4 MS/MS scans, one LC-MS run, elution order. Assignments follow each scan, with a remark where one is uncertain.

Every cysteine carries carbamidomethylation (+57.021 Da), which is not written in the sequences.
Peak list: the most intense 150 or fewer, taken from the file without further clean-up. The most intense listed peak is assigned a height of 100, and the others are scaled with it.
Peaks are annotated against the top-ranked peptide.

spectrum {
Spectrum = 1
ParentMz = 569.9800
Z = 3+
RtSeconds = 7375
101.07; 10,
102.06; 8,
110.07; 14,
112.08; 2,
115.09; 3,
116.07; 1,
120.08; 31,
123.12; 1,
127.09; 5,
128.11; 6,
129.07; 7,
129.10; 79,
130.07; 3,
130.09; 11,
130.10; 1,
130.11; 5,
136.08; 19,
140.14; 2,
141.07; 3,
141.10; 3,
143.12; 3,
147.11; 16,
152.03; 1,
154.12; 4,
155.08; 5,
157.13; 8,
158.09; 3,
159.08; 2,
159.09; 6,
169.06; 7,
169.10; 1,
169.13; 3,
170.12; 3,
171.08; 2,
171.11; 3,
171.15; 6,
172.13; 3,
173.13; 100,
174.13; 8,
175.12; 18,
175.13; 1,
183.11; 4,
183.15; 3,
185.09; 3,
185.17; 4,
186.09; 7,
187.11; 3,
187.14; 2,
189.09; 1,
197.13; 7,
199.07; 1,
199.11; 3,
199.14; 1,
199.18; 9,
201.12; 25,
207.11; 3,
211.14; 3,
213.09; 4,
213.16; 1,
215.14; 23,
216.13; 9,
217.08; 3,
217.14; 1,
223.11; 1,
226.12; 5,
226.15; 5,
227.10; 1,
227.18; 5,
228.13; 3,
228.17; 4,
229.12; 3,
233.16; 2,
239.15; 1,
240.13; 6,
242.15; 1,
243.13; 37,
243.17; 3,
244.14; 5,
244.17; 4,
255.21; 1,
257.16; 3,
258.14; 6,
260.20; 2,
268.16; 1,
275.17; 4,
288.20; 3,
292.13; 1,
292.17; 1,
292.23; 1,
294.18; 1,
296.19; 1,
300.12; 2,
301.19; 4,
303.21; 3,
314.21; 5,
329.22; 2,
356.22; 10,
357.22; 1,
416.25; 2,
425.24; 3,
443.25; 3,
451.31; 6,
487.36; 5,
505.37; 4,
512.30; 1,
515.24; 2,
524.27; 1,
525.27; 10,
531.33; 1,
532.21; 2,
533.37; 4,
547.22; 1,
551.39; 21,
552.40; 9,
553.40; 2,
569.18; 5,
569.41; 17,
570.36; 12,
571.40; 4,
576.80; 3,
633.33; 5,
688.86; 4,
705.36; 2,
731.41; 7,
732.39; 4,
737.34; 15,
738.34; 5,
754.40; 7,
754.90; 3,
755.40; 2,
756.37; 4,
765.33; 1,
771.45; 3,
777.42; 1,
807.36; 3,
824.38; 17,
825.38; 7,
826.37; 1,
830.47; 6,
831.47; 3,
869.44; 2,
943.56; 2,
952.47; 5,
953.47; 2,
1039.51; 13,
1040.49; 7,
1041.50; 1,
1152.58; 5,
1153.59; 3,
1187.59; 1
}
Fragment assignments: Imm-Q = 101.07, Imm-E = 102.06, y1-H2O = 129.10, y1-NH3 = 130.09, Imm-Y = 136.08, y1 = 147.11, a2 = 173.13, a2+i = 174.13, a2+2i = 175.13, b2-H2O = 183.11, b2 = 201.12, y2-H2O = 257.16, y2-NH3 = 258.14, y2 = 275.17, b3-H2O = 296.19, internal SPD = 300.12, b3 = 314.21, internal LSK = 329.22, internal ILE = 356.22, internal ILE+i = 357.22, b4-H2O = 425.24, b4 = 443.25, y4 = 525.27, y10²⁺ = 576.80, y11²⁺ = 633.33, y12-H2O²⁺ = 688.86, y6 = 737.34, y6+i = 738.34, y13²⁺ = 754.40, y13²⁺+i = 754.90, y13²⁺+2i = 755.40, y7-NH3 = 807.36, y7 = 824.38, y7+i = 825.38, y8 = 952.47, y9 = 1039.51, y10 = 1152.58, y10+i = 1153.59
Plausible peptides: {"SILEILSKSPDSYQK": "99%"}
Chemical formula: C76H126N18O26 | Monoisotopic mass: 1706.9091 Da | Residues whose order the peaks leave open: S1-I2, P10-D11, S12-Y13

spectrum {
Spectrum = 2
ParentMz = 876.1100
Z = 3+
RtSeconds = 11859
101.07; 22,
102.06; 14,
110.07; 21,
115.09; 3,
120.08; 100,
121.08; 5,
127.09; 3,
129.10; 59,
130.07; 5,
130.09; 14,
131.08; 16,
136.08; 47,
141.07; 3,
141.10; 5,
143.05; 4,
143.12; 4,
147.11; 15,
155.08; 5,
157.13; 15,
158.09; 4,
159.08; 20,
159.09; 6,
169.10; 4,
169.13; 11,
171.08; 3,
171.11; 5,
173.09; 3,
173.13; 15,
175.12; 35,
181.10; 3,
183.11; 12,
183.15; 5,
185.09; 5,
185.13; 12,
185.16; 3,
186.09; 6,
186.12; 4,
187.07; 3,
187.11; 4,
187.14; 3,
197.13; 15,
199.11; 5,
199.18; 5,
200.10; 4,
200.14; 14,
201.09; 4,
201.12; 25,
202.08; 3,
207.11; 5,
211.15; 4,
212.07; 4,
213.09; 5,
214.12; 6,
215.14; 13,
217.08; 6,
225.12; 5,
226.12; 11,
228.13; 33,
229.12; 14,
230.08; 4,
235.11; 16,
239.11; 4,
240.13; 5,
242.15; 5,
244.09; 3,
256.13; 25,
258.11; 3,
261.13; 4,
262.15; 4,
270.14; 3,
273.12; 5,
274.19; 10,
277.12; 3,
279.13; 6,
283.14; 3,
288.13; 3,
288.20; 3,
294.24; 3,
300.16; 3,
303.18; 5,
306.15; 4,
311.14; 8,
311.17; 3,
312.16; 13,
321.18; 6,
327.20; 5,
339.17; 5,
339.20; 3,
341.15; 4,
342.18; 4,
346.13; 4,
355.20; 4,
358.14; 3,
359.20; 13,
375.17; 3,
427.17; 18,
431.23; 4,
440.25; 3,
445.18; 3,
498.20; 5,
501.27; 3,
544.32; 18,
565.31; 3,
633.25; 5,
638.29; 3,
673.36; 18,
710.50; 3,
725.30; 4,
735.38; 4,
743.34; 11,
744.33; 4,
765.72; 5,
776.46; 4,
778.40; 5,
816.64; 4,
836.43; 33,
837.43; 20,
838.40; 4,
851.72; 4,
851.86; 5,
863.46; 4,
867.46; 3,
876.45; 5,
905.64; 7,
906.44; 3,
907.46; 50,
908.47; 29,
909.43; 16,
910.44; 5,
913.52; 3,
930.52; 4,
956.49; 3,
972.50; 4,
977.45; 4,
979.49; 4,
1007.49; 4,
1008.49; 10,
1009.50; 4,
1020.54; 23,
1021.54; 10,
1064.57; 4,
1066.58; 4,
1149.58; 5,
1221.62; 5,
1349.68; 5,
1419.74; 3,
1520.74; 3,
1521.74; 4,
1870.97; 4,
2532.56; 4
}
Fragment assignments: Imm-Q = 101.07, Imm-E = 102.06, Imm-F = 120.08, Imm-F+i = 121.08, a2 = 131.08, Imm-Y = 136.08, b2-H2O = 141.07, y1-NH3 = 158.09, b2 = 159.08, y1 = 175.12, b3-H2O = 288.13, y3 = 303.18, b3 = 306.15, internal VNI = 327.20, b4-H2O = 375.17, y4 = 431.23, y5 = 544.32, b6-H2O = 633.25, y6 = 673.36, y7 = 836.43, y7+i = 837.43, y8 = 907.46, y8+i = 908.47, b9 = 977.45, y9 = 1020.54, y10 = 1149.58, y12 = 1349.68, y14 = 1521.74
Plausible peptides: {"SAFSEEVNIKTAEAQ[Deamidated]LAYELQGAR": "80%", "SAFSEEVNIKTAEAQLAYELQGAR with an M+1 precursor": "10%"}
The 1 Da shift has two readings: isotope or deamidation.

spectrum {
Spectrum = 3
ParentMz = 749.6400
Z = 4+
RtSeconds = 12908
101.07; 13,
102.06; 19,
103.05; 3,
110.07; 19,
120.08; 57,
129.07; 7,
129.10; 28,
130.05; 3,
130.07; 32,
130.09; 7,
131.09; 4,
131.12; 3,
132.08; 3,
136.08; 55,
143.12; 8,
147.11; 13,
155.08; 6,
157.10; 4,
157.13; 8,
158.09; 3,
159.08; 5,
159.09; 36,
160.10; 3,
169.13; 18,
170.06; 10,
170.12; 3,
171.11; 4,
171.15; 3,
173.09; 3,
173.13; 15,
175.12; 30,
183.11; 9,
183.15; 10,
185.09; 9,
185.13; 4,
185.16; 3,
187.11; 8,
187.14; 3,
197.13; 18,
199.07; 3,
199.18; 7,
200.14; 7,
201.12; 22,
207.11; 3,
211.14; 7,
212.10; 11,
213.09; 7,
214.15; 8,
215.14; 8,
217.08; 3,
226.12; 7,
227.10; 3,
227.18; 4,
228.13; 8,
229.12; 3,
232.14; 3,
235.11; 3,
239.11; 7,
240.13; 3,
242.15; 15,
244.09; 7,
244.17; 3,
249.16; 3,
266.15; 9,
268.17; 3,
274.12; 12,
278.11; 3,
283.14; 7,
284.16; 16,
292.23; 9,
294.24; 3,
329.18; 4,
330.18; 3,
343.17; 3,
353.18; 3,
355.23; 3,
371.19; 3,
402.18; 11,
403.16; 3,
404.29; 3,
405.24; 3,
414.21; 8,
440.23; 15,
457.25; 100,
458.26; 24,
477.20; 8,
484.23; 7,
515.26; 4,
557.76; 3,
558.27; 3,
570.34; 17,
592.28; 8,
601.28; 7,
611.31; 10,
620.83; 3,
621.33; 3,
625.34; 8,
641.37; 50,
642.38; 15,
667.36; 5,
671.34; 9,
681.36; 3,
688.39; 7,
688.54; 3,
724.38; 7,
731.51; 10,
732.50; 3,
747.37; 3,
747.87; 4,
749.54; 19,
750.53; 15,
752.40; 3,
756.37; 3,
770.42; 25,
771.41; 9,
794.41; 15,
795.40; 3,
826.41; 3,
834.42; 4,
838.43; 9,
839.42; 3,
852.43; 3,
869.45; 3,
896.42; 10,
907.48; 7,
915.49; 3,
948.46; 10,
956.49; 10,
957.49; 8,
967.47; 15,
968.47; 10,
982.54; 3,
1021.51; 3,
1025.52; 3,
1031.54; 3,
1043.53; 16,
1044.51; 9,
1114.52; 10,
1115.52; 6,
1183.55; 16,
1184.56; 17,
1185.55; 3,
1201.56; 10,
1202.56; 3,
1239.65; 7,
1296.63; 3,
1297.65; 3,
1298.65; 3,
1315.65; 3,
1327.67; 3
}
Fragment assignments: Imm-Q = 101.07, Imm-E = 102.06, Imm-H = 110.07, Imm-F = 120.08, Imm-Y = 136.08, internal SP-CO = 157.10, internal AI-CO = 157.13, y1-NH3 = 158.09, Imm-W = 159.09, Imm-W+i = 160.10, internal PV-CO = 169.13, internal SI-CO = 173.13, y1 = 175.12, internal SI-H2O = 183.11, internal IP-CO = 183.15, internal SP = 185.09, internal AI = 185.13, internal VS = 187.11, internal PV = 197.13, internal LI-CO = 199.18, internal SI = 201.12, internal FS-CO = 207.11, internal IP = 211.14, internal PN = 212.10, internal PQ = 226.12, internal LI = 227.18, internal FS = 235.11, a2 = 249.16, internal SPV-H2O = 266.15, internal SW = 274.12, internal PNA = 283.14, internal SPV = 284.16, y3-NH3 = 343.17, internal SPVS = 371.19, internal SWE = 403.16, b3 = 414.21, y4-NH3 = 440.23, y4 = 457.25, y4+i = 458.26, b8²⁺ = 484.23, b9²⁺ = 557.76, b9²⁺+i = 558.27, y5 = 570.34, b10-H2O²⁺ = 592.28, b10²⁺ = 601.28, y6 = 641.37, y6+i = 642.38, y7-H2O = 752.40, y7 = 770.42, b14-H2O²⁺ = 826.41, b7 = 896.42, y8 = 956.49, y8+i = 957.49, b8 = 967.47, b8+i = 968.47, y9-H2O = 1025.52, y9 = 1043.53, b9 = 1114.52, b9+i = 1115.52, b10-H2O = 1183.55, b10-H2O+i = 1184.56, b10 = 1201.56, b10+i = 1202.56, y11 = 1239.65, b11-H2O = 1296.63
Plausible peptides: {"YIHPQQEAFSIQ[Deamidated]LISPVSWEAIPNAR": "50%", "YIHPQQEAFSIQLISPVSWEAIPNAR with an M+1 precursor": "45%"}
The 1 Da shift has two readings: isotope or deamidation.

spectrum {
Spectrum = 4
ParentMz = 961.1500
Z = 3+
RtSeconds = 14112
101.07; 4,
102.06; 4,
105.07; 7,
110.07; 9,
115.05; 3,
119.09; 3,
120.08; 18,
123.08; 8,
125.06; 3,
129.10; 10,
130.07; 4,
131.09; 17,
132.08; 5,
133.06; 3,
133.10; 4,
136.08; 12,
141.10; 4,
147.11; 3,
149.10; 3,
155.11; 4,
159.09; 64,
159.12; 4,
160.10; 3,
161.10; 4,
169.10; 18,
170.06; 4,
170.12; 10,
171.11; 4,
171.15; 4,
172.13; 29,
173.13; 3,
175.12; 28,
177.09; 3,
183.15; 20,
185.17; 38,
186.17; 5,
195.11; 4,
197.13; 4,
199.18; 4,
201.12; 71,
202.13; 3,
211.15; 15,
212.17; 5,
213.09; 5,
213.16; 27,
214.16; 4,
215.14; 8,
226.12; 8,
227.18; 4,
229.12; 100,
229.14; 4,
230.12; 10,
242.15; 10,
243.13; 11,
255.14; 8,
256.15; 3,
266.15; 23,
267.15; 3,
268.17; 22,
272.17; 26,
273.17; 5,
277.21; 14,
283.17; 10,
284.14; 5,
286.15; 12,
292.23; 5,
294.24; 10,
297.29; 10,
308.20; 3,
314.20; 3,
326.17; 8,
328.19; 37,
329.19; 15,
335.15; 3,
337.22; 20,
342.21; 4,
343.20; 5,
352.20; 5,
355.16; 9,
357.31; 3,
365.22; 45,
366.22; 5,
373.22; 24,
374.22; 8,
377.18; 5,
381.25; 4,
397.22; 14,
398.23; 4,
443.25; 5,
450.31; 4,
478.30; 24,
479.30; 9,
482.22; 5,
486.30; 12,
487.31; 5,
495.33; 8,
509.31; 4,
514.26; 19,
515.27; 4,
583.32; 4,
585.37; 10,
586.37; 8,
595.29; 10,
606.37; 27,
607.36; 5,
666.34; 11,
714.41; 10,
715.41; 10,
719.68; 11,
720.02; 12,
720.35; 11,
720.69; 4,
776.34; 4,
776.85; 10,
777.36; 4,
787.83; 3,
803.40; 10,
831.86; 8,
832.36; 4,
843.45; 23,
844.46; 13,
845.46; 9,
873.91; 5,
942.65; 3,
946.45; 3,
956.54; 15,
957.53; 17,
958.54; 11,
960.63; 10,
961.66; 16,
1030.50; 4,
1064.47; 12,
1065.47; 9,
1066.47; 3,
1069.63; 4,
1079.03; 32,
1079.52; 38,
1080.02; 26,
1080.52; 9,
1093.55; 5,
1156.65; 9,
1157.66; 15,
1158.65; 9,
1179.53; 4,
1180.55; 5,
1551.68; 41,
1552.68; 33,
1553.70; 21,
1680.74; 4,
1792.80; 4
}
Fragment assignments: Imm-Q = 101.07, Imm-H = 110.07, Imm-F = 120.08, Imm-W = 159.09, Imm-W+i = 160.10, y1 = 175.12, a2 = 201.12, a2+i = 202.13, b2 = 229.12, b2+i = 230.12, internal PPA = 266.15, internal PPA+i = 267.15, internal PAV = 268.17, internal PLP = 308.20, b3 = 328.19, b3+i = 329.19, y2 = 335.15, internal PPAV = 365.22, internal PPAV+i = 366.22, internal PAVL = 381.25, internal WPL = 397.22, internal PPAVL = 478.30, internal PPAVL+i = 479.30, y3 = 482.22, internal PAVLQ = 509.31, b4 = 514.26, b4+i = 515.27, y4 = 595.29, y5 = 666.34, y12²⁺ = 776.34, y12²⁺+i = 776.85, y6 = 803.40, y13-NH3²⁺ = 831.86, y13-NH3²⁺+i = 832.36, y15²⁺ = 946.45, y17²⁺ = 1030.50, y8 = 1064.47, y8+i = 1065.47, y8+2i = 1066.47, y18²⁺ = 1079.03, y18²⁺+i = 1079.52, y18²⁺+2i = 1080.02, y12 = 1551.68, y12+i = 1552.68, y14 = 1792.80
Plausible peptides: {"DLVWPLPPAVLQPFQDTCHALFCR with an M+1 precursor": "90%"}
Chemical formula: C133H198N34O34S2 | Monoisotopic mass: 2879.4251 Da | Residues whose order the peaks leave open: D1-L2, P5-L6, P8-A9, L11-Q12, P13-D16, T17-C18

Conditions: The specimen is from Homo sapiens. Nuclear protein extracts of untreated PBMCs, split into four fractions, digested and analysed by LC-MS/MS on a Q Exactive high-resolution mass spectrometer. Recorded for this sample: material: peripheral blood mononuclear cells; treatment: untreated control; extract: nuclear proteins; method: Q Exactive LC-MS/MS. Protease for the digest: trypsin. Dissociation method: HCD.